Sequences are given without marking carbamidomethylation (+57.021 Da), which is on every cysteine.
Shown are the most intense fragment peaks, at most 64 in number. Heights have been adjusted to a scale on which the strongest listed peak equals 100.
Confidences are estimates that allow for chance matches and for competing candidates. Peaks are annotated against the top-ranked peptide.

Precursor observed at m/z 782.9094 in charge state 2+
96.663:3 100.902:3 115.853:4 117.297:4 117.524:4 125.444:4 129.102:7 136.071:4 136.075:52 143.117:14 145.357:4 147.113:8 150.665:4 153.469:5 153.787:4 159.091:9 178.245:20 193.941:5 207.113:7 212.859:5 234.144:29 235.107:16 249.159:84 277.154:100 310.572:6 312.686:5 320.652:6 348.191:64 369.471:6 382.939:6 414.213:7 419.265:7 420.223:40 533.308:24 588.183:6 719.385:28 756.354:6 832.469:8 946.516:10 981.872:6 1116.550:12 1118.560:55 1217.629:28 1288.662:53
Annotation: 147.113 [y1 +K] | 234.144 [y2 +S] | 420.223 [y3 +W] | 533.308 [y4 +L] | 719.385 [y5 +W] | 832.469 [y6 +L] | 946.516 [y7 +N] | 1118.560 [y9 +GD] | 1217.629 [y10 +V] | 1288.662 [y11 +A] | 277.154 [b2 +IY] | 348.191 [b3 +A] | 129.102 [y1-H2O] | 249.159 [a2] | 207.113 [YA-CO internal] | 235.107 [YA internal] | 414.213 [NLW internal] | 136.075 [imm. Y] | 159.091 [imm. W]
Candidates, best first:
  IYAVGDNLWLWSK (confidence 99%)
Mods: none
Formula: C76H109N17O19
Theoretical neutral mass: 1563.8086 Da
Bond coverage: 10 of 12
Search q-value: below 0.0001
Measured neutral mass: 1563.804 Da
Stretches of unproven order: I1-Y2, G5-D6

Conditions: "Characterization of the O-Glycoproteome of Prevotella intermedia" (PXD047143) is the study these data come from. Sample source (organism): Prevotella intermedia ATCC 25611 = DSM 20706. Conditions of this sample: strain: ATCC 25611. The enzyme used for digestion was trypsin. The data come from Orbitrap Fusion Lumos.